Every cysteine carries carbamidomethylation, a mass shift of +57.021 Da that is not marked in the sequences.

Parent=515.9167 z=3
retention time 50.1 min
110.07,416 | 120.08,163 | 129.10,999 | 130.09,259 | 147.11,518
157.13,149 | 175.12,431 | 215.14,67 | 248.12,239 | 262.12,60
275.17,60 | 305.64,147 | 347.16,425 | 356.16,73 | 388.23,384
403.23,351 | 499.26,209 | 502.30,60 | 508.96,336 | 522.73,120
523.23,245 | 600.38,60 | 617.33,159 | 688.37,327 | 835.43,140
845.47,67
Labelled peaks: {"147.11": "y1 +K", "275.17": "y3 +GA", "403.23": "y5 +GA", "502.30": "y6 +V", "617.33": "y7 +N[+0.9840]", "688.37": "y8 +A", "835.43": "y9 +F", "523.23": "b5", "262.12": "b5++", "305.64": "b6++ +S", "356.16": "b7++ +T", "522.73": "b10++ +FAN[+0.9840]", "129.10": "y1-H2O", "130.09": "y1-NH3", "347.16": "b7-H2O++", "110.07": "imm H", "120.08": "imm F"}
Peptide matches:
* GGRDHSTFAN[+0.9840]VGAGAK (99%)
Modified residues: deamidation on N10; Chemical formula: C64H100N22O23; Monoisotopic mass: 1544.7332 Da; Matched intensity: 70%; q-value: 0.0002; Organism: Pseudomonas putida; Measured neutral mass: 1544.728 Da; Order taken from the database: G1-H5, G12-A13, G14-A15

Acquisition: The analysed material came from Pseudomonas putida KT2440. Proteolysis was carried out with trypsin. Instrument used: LTQ Orbitrap XL.